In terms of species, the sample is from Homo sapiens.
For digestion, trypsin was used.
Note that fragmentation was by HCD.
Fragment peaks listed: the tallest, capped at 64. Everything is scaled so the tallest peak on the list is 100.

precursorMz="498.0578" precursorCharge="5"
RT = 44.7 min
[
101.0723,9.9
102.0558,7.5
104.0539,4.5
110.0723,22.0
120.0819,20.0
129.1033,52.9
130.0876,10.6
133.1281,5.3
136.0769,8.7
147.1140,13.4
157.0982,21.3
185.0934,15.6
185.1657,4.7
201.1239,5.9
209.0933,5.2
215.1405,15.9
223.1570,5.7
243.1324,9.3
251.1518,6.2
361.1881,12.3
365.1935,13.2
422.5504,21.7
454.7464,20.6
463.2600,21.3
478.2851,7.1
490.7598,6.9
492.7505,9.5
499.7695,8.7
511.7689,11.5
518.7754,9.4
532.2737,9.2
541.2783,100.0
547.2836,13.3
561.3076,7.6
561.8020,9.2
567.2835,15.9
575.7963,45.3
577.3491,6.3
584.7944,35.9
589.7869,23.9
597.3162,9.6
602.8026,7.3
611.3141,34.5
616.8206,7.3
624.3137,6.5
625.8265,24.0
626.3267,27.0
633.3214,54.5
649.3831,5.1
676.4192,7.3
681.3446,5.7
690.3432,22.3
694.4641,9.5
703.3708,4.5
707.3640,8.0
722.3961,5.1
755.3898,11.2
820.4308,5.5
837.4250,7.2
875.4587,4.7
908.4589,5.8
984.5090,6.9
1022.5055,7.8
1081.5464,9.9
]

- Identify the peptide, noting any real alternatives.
  KNVLGHMQQGGAPSPFDRNFGTK
Probability correct: 99%

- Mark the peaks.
  101.0723: imm(Q), 104.0539: imm(M), 110.0723: imm(H), 120.0819: imm(F), 129.1033: y1-H2O, 130.0876: y1-NH3, 147.1140: y1, 157.0982: internal PS-CO, 185.0934: internal PS, 361.1881: y9+++, 365.1935: b10+++, 422.5504: y11+++, 454.7464: b8++, 492.7505: y8++, 518.7754: b9++, 532.2737: y9-H2O++, 541.2783: y9++, 547.2836: b10++, 567.2835: b11-NH3++, 575.7963: b11++, 584.7944: y10++, 602.8026: b12-NH3++, 611.3141: b12++, 624.3137: y11-H2O++, 633.3214: y11++, 649.3831: b6, 722.3961: y6, 837.4250: y7, 1081.5464: y9

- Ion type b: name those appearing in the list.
  b6, b8, b9, b10, b11 and b12.

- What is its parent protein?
  ATP-dependent 6-phosphofructokinase, platelet type (PFKP, Q01813), residues 666 to 688.